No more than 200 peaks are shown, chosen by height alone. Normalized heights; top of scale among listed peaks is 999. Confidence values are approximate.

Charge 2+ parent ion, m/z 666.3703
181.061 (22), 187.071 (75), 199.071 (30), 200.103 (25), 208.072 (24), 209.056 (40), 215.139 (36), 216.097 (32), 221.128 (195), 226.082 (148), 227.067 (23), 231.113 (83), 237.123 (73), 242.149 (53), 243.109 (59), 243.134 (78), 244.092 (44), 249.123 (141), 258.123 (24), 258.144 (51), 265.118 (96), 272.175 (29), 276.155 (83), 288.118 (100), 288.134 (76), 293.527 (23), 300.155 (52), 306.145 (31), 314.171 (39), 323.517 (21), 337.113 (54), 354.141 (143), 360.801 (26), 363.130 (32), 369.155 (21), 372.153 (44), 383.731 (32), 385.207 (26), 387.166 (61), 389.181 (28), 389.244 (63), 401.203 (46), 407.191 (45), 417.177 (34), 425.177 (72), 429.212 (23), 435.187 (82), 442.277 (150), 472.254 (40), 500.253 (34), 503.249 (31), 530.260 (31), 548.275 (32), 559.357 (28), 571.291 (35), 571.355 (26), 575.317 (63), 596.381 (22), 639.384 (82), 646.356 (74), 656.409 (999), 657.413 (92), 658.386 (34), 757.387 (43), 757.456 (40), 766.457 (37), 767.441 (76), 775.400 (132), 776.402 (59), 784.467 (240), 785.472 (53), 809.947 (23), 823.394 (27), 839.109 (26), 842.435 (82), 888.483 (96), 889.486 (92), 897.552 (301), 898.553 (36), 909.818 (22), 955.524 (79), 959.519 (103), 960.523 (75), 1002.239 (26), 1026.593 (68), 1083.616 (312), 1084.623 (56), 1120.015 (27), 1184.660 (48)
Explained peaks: y5+ = 559.357 | y6+ +P = 656.409 | y7+ +Q = 784.467 | y8+ +L = 897.552 | y9+ +E = 1026.593 | y10+ +G = 1083.616 | y11+ +T = 1184.660 | b2+ +FT = 249.123 | b3+ +G = 306.145 | b4+ +E = 435.187 | b5+ +L = 548.275 | y6-NH3+ = 639.384 | y7-H2O+ = 766.457 | y7-NH3+ = 767.441 | y7-H2O++ = 383.731 | b2-H2O+ = 231.113 | b3-H2O+ = 288.134 | b4-H2O+ = 417.177 | b5-H2O+ = 530.260 | a2+ = 221.128 | a4+ = 407.191 | internal GE = 187.071 | internal IT = 215.139 | internal LQ = 242.149 | internal EL = 243.134 | internal TGE = 288.118 | internal GEL = 300.155 | internal TGEL = 401.203 | y6+ M+1 = 657.413 | y7+ M+1 = 785.472 | y8+ M+1 = 898.553 | y10+ M+1 = 1084.623
Matches:
- FTGELQPGITLR, 99%
Mods: none | Calculated mass: 1330.7245 Da | Precursor error: +1.2 ppm | Intensity explained: 55% | Cleavages seen: 7 of 11 | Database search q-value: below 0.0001 | Source protein: Aconitate hydratase B (acn, Q8KEY9) | Species: Chlorobaculum tepidum | Observed mass: 1330.726 Da
Probably mixed in: ENQALEAWIEK [z=2] - b2+ = 244.092 | y2+ = 276.155 | b3+ = 372.153 | y4+ = 575.317 | y5+ = 646.356 | y6+ = 775.400 | y7+ = 888.483 | y8+ = 959.519

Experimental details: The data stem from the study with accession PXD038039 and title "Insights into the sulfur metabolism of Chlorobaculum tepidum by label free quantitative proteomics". Source organism: Chlorobaculum tepidum TLS. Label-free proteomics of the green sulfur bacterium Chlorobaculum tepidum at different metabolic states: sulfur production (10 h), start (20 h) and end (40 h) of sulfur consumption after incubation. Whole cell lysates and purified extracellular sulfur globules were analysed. Sample details: material: whole cell lysate; time: 20 hours post incubation. The enzyme used for digestion was trypsin. The spectra were recorded with HCD fragmentation.